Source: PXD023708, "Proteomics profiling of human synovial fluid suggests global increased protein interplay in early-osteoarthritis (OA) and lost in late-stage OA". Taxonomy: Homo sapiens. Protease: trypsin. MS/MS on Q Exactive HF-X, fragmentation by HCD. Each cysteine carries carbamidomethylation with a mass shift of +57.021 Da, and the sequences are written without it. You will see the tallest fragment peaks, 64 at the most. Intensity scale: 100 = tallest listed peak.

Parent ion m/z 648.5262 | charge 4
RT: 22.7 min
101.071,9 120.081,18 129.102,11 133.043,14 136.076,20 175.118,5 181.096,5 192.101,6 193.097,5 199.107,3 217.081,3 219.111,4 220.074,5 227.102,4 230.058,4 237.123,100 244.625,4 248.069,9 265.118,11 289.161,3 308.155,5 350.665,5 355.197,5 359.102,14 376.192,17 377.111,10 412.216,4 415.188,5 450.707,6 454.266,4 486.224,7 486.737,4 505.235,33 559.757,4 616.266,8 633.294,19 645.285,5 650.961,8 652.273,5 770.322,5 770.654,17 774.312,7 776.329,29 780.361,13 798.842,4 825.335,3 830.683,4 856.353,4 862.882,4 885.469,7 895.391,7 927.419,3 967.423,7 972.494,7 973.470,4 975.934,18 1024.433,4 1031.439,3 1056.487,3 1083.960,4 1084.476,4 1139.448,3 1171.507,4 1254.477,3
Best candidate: TYCSEPEKVDKDN[Deamidated]EDFQESNR (prob. 98%)
Molecular formula: C106H159N29O45S; Mass error: -0.3 ppm; Explained intensity: 74%; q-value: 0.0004; Source protein: Ceruloplasmin (CP, P00450)
Matched peaks: 237.123 -> a2; 505.235 -> y4; 776.329 -> y19^3; 136.076 -> imm Y; 633.294 -> y5; 120.081 -> imm F; 975.934 -> y16^2; 376.192 -> y3; 133.043 -> imm C(cam); 359.102 -> int CSE-H2O; 780.361 -> y6; 265.118 -> b2; 377.111 -> int CSE; 248.069 -> int CS; 101.071 -> imm Q; 650.961 -> y16^3; 616.266 -> y5-NH3; 967.423 -> y16-NH3^2; 895.391 -> y7; 220.074 -> int CS-CO; 355.197 -> int PEK; 175.118 -> y1; 862.882 -> y14^2; 1083.960 -> y18^2; 227.102 -> int EP; 1024.433 -> y8; 230.058 -> int CS-H2O; 798.842 -> y13^2; 830.683 -> y20^3; 454.266 -> int PEKV; 1031.439 -> y17-H2O^2; 1254.477 -> y10; 927.419 -> y15^2; 289.161 -> y2; 1139.448 -> y9; 217.081 -> int SE; 199.107 -> int EP-CO